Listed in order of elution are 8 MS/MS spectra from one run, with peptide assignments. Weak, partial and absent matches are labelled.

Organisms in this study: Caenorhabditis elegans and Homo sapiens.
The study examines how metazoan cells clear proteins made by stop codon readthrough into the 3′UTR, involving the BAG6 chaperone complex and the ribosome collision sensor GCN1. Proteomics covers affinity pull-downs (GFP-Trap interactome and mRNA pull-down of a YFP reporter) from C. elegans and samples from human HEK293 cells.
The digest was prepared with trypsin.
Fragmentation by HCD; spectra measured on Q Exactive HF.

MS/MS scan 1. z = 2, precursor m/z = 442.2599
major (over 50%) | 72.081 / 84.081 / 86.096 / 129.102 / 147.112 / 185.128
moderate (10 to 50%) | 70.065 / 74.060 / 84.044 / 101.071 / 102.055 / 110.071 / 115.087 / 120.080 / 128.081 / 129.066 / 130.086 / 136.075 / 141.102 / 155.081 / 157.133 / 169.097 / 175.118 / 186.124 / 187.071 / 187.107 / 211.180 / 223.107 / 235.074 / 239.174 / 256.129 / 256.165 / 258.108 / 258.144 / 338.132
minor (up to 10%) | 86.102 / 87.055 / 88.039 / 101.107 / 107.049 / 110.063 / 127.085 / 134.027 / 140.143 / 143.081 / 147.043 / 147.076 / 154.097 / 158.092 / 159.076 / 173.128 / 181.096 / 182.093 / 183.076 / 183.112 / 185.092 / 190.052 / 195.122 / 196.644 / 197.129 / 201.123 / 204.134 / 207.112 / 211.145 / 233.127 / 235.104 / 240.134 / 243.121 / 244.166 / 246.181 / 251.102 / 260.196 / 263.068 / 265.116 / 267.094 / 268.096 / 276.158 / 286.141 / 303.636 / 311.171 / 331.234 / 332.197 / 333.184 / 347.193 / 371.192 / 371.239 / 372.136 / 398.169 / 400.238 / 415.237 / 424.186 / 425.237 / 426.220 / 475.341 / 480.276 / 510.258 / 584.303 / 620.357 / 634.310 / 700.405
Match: none found

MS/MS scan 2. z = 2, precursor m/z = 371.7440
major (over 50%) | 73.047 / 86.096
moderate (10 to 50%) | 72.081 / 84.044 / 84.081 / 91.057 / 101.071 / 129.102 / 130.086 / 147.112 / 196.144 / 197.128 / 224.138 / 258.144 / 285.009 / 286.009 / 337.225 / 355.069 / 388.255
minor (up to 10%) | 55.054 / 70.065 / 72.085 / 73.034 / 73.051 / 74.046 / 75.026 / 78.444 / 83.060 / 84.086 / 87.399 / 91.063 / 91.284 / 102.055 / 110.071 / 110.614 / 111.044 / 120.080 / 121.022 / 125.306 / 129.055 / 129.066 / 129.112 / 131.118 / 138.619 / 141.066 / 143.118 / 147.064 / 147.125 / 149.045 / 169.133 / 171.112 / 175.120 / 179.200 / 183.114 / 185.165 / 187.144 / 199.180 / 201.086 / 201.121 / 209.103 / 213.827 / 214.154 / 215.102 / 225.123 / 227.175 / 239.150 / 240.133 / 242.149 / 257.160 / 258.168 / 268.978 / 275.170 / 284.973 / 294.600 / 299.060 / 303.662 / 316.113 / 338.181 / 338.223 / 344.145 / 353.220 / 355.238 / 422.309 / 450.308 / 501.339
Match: VAALIQK (prob. 0.45)
Peak assignments: immonium V = 72.081; immonium Q-NH3 = 84.044; immonium K-NH3 = 84.081; immonium L/I = 86.096; immonium Q = 101.071; y1-H2O = 129.102; y1-NH3 = 130.086; a2 = 143.118; y1 = 147.112; b2 = 171.112; a3 = 214.154; b3-H2O = 224.138; b3 = 242.149; y2-H2O = 257.160; y2-NH3 = 258.144; y2 = 275.170; b4-H2O = 337.225; y3 = 388.255; b5-H2O = 450.308; y4 = 501.339

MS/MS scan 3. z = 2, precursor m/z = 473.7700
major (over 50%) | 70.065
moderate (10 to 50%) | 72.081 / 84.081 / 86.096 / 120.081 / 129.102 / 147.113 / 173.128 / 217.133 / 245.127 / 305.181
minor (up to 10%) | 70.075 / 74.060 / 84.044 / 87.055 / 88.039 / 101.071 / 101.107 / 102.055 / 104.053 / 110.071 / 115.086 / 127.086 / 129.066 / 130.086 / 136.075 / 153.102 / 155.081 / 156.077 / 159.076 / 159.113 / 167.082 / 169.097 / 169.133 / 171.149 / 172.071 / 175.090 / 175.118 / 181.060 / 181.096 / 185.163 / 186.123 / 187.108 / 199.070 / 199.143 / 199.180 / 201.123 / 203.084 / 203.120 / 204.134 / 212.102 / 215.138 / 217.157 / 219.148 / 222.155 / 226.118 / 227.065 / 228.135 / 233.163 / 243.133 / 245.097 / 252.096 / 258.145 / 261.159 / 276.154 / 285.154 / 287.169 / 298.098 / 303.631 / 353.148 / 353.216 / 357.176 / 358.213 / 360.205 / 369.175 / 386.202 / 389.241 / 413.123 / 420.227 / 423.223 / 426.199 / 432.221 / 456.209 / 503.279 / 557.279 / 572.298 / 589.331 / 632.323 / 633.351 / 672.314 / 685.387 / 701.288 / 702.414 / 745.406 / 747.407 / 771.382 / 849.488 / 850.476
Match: PFLNGLTGK (prob. 0.80)
Peak assignments: immonium P = 70.065; immonium T = 74.060; immonium K-NH3 = 84.081; immonium L/I = 86.096; immonium N = 87.055; immonium K = 101.107; immonium F = 120.081; y1-H2O = 129.102; y1-NH3 = 130.086; y1 = 147.113; internal-TG = 159.076; internal-NG = 172.071; y2-H2O = 186.123; y2-NH3 = 187.108; y4-NH3^2 = 201.123; y2 = 204.134; internal-LT = 215.138; a2 = 217.133; internal-LN = 228.135; internal-FL-CO = 233.163; b2 = 245.127; internal-FL = 261.159; internal-LNG = 285.154; y3-H2O = 287.169; y3 = 305.181; b3 = 358.213; internal-NGLT = 386.202; internal-FLNG = 432.221; y6-NH3 = 572.298; y6 = 589.331; y7-NH3 = 685.387; y7 = 702.414; y8 = 849.488

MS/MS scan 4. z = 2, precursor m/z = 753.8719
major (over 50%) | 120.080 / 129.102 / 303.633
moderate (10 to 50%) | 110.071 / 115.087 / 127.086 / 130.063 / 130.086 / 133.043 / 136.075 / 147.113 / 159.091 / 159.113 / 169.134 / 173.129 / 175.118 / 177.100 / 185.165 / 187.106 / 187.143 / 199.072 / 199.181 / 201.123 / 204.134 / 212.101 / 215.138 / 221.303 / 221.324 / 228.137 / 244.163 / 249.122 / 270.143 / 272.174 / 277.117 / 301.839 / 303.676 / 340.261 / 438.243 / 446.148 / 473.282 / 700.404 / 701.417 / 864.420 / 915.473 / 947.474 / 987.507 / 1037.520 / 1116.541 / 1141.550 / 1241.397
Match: not identified

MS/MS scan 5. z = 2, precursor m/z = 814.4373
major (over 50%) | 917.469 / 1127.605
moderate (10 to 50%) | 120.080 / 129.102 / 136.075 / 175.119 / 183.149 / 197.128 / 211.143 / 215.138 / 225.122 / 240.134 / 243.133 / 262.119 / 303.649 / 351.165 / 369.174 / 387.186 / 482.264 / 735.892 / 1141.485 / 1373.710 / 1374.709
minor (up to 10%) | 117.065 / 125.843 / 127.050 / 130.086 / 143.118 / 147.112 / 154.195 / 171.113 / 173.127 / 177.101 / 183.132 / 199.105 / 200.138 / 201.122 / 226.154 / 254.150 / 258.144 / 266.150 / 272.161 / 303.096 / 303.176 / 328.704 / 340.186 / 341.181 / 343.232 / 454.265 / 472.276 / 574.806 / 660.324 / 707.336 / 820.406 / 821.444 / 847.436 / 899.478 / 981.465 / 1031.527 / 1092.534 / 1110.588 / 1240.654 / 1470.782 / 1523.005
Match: none found

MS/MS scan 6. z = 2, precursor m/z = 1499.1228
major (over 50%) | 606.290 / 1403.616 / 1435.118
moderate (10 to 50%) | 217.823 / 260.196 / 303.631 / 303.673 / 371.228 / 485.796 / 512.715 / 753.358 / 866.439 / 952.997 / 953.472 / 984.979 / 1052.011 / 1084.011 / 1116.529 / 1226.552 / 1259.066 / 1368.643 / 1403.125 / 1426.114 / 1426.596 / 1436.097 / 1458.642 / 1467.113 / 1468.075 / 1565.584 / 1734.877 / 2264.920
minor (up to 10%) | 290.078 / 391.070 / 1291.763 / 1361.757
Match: none found

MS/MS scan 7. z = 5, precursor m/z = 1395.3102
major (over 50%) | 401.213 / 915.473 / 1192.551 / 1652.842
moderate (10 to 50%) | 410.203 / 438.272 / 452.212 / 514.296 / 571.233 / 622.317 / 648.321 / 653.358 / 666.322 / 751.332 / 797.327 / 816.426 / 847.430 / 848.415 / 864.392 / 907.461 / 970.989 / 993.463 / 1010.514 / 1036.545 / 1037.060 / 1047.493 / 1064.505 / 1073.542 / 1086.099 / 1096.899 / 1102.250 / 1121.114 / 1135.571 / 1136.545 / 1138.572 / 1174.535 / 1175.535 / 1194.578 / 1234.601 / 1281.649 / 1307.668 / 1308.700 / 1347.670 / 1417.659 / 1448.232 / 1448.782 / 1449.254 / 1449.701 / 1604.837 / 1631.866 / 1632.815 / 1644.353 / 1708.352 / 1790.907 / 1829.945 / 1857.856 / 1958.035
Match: no confident match

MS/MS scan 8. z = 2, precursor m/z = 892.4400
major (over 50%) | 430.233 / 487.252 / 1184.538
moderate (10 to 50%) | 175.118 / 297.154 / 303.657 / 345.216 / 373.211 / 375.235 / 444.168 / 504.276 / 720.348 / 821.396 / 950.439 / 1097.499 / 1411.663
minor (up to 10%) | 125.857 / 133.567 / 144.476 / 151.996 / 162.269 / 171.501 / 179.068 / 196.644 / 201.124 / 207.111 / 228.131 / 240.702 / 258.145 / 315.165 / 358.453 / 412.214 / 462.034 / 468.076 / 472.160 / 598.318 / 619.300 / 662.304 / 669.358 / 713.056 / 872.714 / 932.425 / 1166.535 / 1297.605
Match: no confident match